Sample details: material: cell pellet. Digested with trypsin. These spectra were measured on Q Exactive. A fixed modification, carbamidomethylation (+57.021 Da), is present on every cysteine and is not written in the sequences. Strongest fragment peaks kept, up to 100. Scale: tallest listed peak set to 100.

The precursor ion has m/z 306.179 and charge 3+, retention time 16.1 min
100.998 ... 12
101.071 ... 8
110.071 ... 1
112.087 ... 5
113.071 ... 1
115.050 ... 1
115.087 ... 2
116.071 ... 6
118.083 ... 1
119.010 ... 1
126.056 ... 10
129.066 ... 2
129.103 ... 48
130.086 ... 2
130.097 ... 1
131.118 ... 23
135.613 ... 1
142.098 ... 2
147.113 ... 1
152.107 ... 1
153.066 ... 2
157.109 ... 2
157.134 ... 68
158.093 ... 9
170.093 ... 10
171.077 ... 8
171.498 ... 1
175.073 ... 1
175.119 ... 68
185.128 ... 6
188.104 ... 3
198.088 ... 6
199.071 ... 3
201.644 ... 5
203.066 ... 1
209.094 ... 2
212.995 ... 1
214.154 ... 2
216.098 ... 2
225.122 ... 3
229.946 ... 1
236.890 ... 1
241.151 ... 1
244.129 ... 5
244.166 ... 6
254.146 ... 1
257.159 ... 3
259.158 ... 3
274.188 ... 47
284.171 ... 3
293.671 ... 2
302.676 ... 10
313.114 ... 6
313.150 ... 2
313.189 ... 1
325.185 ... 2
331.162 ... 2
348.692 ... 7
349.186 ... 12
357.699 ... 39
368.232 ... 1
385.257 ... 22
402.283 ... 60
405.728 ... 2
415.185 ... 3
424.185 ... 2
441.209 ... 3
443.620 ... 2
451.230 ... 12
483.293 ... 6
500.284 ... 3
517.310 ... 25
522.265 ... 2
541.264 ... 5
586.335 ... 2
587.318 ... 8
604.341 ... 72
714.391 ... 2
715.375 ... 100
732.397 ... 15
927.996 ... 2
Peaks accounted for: 175.119 (y1); 274.188 (y2); 402.283 (y3); 201.644 (y3^2); 517.310 (y4); 259.158 (y4^2); 604.341 (y5); 302.676 (y5^2); 732.397 (y6); 185.128 (b2); 313.189 (b3); 157.109 (y1-H2O); 158.093 (y1-NH3); 257.159 (y2-NH3); 385.257 (y3-NH3); 500.284 (y4-NH3); 586.335 (y5-H2O); 587.318 (y5-NH3); 293.671 (y5-H2O^2); 714.391 (y6-H2O); 715.375 (y6-NH3); 357.699 (y6-H2O^2); 157.134 (a2); 175.073 (int SD-CO); 188.104 (int QS-CO); 198.088 (int QS-H2O); 203.066 (int SD); 216.098 (int QS); 244.129 (int DK); 313.150 (int SDK-H2O); 331.162 (int SDK); 101.071 (imm Q); 112.087 (imm R-NH3)
Peptide: ALQSDKVR
Certainty: confident, 99%
Theoretical neutral mass: 915.5138 Da; Intensity explained: 73%; Backbone bonds with an ion: 6 of 7; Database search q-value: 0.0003; Neutral mass: 915.515 Da; Order taken from the database: A1-L2